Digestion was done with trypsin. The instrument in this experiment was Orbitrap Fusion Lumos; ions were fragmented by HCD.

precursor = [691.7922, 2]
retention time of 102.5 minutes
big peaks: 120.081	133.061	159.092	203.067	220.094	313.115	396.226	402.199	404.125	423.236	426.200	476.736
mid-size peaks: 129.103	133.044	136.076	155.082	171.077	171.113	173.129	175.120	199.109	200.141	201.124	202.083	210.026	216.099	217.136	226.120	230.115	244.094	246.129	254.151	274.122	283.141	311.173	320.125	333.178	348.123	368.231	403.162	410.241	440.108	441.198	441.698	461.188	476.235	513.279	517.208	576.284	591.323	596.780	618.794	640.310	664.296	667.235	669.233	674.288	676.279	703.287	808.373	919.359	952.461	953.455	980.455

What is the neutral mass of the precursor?
A neutral mass of 1381.570 Da follows from (m/z − 1.00728) × 2.

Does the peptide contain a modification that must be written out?
Yes, as follows: carbamidomethylation on C3.

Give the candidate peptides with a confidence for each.
  NEC[Carbamidomethyl]LWTDMLSN | 99%

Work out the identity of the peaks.
133.061: y1, 220.094: y2, 333.178: y3, 244.094: b2, 404.125: b3, 517.208: b4, 703.287: b5, 919.359: b7, 202.083: y2-H2O, 203.067: y2-NH3, 216.099: a2, 348.123: TDM internal, 403.162: EC[Carbamidomethyl]L internal, 133.044: C(cam) immonium, 159.092: W immonium

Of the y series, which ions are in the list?
y1, y2 and y3.

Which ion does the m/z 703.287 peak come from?
The peak at m/z 703.287 is assigned to b5, which represents the first 5 residues (NECLW), charge 1+.

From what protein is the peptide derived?
Metalloproteinase inhibitor 3 (TIMP3, P35625), residues 161 to 171.

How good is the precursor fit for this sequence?
The calculated m/z comes out at 691.7894, for an error of +4.1 ppm.